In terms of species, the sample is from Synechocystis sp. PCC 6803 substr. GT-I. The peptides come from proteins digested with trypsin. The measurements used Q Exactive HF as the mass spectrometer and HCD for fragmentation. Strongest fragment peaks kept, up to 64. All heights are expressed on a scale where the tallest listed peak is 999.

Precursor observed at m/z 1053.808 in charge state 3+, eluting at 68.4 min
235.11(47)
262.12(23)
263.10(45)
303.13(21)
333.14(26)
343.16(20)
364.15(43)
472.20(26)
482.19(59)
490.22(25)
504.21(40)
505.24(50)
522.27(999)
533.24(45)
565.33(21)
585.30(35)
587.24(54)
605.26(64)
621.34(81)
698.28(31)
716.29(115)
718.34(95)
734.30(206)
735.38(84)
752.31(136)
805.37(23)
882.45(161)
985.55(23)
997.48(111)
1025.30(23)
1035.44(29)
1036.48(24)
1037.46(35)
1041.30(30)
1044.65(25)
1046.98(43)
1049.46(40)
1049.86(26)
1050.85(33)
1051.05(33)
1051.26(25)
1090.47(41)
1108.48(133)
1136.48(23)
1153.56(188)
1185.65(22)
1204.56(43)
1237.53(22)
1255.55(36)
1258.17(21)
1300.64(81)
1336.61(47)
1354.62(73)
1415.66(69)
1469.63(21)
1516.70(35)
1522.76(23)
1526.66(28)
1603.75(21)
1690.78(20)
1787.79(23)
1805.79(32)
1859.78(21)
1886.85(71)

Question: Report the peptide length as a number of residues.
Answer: Residues: 29.

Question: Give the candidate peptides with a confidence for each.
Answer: N[+0.9840]FTGTTEPGFTSIN[+0.9840]SSTDFVGDFNVPSYR
Posterior probability: 98%

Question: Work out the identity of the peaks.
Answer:
- a2, 235.11
- int(FN), 262.12
- b2, 263.10
- b3, 364.15
- b5-18, 504.21
- y4-17, 505.24
- y4, 522.27
- b6-18, 605.26
- y5, 621.34
- b7-18, 734.30
- y6, 735.38
- b7, 752.31
- y7, 882.45
- y8, 997.48
- b10-18, 1035.44
- y9-18, 1036.48
- y9-17, 1037.46
- b11-18, 1136.48
- y10, 1153.56
- y22^2, 1204.56
- y11, 1300.64
- b13-18, 1336.61
- b13, 1354.62
- y12, 1415.66
- y13, 1516.70
- y14, 1603.75
- y15, 1690.78
- y16-18, 1787.79
- y16, 1805.79
- b18, 1859.78

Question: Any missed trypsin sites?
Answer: None.